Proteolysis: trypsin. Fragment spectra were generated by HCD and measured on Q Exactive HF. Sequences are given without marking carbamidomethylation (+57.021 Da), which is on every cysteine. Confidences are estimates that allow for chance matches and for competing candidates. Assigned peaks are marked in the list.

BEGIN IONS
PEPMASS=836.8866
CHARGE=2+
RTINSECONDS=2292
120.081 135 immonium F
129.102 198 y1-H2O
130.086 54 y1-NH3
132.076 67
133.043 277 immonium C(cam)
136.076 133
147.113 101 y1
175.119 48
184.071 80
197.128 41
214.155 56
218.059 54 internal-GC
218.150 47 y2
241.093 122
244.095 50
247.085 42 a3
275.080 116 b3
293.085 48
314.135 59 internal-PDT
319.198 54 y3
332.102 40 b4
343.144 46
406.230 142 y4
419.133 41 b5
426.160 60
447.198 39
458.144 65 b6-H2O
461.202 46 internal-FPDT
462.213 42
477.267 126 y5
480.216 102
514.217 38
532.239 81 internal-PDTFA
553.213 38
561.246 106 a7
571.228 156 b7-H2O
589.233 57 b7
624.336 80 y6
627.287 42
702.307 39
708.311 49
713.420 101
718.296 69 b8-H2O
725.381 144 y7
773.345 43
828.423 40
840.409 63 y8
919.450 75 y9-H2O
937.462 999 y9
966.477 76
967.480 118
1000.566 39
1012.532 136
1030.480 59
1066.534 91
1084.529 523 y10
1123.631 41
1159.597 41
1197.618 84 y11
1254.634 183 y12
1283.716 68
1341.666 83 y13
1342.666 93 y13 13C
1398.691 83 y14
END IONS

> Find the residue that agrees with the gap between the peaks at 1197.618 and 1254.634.
The gap comes to 57.016. The residue that fits is glycine (G), residue mass 57.021.

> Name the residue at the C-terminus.
That is lysine (K).

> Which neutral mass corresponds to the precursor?
By the relation M = (m/z − 1.00728) × 2, M is 1671.759 Da.

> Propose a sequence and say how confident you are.
GGCGSGLFPDTFASTAK, probability 99%

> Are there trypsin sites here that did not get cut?
No missed sites.

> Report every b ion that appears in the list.
b3, b4, b5 and b7.